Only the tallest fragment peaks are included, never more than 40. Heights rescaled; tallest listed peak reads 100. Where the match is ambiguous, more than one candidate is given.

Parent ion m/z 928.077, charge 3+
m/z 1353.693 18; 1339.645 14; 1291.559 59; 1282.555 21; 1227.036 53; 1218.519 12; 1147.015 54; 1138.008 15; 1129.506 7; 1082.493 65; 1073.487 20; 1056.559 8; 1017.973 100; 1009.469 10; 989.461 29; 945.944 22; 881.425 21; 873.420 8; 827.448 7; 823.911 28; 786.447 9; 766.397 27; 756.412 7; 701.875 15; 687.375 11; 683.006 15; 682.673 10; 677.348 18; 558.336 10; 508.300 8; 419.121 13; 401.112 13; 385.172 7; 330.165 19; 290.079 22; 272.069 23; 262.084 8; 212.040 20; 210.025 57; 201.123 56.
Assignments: b2 201.123, EC[+57.0215]-CO internal 262.084, EC[+57.0215]-H2O internal 272.069, EC[+57.0215] internal 290.079, b3 330.165, EC[+57.0215]E-H2O internal 401.112, EC[+57.0215]E internal 419.121, y5 558.336, y6 687.375, y12++ 701.875, y13++ 766.397, y7 786.447, y14++ 823.911, y15++ 881.425, y16++ 945.944, y17++ 989.461, y18-NH3++ 1009.469, y18++ 1017.973, y19-H2O++ 1073.487, y19++ 1082.493, y20-H2O++ 1138.008, y20++ 1147.015, y21-NH3++ 1218.519, y21++ 1227.036, y22-H2O++ 1282.555, y22++ 1291.559
Rank 1: TVEC[+57.0215]EEGSEDDESLREMVELAAQR
Reliability: 99%
Not ruled out: none
Matched intensity: 78%
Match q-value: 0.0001
Source protein: Cleavage and polyadenylation specificity factor subunit 3 (CPSF3, Q9UKF6)
Protein positions: 652-675
Taxon: Homo sapiens
Order not shown by the fragments: T1-V2, S13-M17, L20-R24

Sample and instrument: The study's record names Homo sapiens and Mus musculus. Enzymatic digestion was performed using trypsin. These spectra were measured on Q Exactive.